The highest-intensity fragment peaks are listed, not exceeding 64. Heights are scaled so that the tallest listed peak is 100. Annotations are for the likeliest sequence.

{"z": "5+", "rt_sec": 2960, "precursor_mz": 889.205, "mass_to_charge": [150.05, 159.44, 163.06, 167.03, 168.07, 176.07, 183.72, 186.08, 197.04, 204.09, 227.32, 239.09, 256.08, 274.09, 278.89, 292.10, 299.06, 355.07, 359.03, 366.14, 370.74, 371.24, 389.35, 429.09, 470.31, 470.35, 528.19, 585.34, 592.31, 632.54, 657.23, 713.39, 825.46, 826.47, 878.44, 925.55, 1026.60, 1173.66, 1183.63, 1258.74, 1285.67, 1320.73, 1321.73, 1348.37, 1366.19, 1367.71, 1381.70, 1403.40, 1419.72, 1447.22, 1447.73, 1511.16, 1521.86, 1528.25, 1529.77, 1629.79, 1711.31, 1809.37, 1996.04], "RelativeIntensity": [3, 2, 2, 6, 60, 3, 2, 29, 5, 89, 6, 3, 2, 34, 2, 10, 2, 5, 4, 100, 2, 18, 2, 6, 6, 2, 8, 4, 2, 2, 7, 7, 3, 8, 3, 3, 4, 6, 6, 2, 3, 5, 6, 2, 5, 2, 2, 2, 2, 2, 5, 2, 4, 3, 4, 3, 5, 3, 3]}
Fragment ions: [(366.14, "HexHexNAc"), (204.09, "HexNAc"), (168.07, "HexNAc-2H2O"), (274.09, "NeuAc-H2O"), (186.08, "HexNAc-H2O"), (371.24, "y3"), (292.10, "NeuAc"), (826.47, "y7"), (528.19, "Hex2HexNAc"), (713.39, "y6"), (657.23, "HexHexNAcNeuAc"), (470.31, "y4"), (1173.66, "y10"), (1183.63, "Y1^2"), (1321.73, "y11 iso1"), (1447.73, "Y4^2 iso1"), (1320.73, "y11"), (1366.19, "Y3^2"), (585.34, "y5"), (1026.60, "y9"), (925.55, "y8"), (1528.25, "Y5^2"), (825.46, "b8-H2O"), (1447.22, "Y4^2")]
Suggested sequence: VSN(HexNAc5Hex6NeuAc1)QTLSLFFTVLQDVPVR [90%]
Modifications: an N-glycan of composition HexNAc5Hex6NeuAc1 on N3; Chemical formula: C186H301N31O92; Share of listed intensity explained: 80%; Neutral mass: 4440.989 Da; Order not shown by the fragments: V1-L8, P17-R19

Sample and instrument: Conditions of this sample: material: plasma. Proteolysis: trypsin. Fragmentation: HCD.